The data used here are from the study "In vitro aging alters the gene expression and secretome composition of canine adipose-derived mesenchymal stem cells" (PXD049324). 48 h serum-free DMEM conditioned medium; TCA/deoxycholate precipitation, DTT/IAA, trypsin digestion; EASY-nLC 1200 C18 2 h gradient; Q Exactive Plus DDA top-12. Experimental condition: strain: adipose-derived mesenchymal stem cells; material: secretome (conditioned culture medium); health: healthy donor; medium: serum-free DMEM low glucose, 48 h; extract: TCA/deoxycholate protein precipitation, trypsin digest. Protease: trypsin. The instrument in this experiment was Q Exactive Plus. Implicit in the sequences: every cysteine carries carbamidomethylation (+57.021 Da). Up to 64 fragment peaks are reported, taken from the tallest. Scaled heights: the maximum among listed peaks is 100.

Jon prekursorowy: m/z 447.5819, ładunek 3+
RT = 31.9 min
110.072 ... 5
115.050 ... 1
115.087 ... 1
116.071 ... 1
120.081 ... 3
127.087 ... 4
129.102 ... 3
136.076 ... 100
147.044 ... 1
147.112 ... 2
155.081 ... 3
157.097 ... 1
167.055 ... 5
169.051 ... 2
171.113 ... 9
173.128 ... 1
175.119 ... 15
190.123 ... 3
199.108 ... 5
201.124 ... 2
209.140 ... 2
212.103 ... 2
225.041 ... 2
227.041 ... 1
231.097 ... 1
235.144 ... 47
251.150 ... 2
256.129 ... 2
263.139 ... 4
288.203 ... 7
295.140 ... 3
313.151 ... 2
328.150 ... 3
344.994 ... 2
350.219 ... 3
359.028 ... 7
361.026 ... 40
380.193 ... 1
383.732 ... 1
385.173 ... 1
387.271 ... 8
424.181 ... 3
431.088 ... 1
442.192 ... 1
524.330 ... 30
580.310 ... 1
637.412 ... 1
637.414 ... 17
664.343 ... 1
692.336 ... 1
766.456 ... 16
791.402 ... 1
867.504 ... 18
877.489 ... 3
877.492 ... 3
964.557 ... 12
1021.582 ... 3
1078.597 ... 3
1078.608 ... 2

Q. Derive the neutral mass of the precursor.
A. Result 1339.724 Da; calc: (m/z − 1.00728) × 3.

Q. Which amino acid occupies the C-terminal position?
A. Residue: arginine (R).

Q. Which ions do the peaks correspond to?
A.
| m/z | ion |
|---|---|
| 136.076 | imm(Y) |
| 235.144 | a2 |
| 524.330 | y4 |
| 867.504 | y7 |
| 637.414 | y5 |
| 766.456 | y6 |
| 175.119 | y1 |
| 964.557 | y8 |
| 171.113 | internal PT-CO |
| 387.271 | y3 |
| 288.203 | y2 |
| 110.072 | imm(H) |
| 199.108 | internal PT |
| 127.087 | internal GP-CO |
| 263.139 | b2 |
| 1078.597 | y10 |
| 328.150 | internal PTE |
| 129.102 | internal VG-CO |
| 155.081 | internal GP |
| 350.219 | internal IHV |
| 1021.582 | y9 |
| 212.103 | internal GGP |
| 256.129 | internal GPT |
| 251.150 | internal IH |
| 313.151 | internal GGPT |
| 115.050 | internal GG |
| 383.732 | y6++ |
| 380.193 | internal EIH |
| 157.097 | internal VG |
| 231.097 | internal TE |
| 385.173 | internal GPTE |

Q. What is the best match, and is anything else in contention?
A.
#1 YVGGPTEIHVIR: 0.99

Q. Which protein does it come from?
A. Tripeptidyl-peptidase 1 (TPP1, Q9XSB8), residues 141 to 152.

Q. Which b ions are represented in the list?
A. b2.

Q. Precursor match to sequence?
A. The error is -0.7 ppm relative to the theoretical m/z of 447.5822.

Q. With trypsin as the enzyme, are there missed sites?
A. Missed cleavages: none.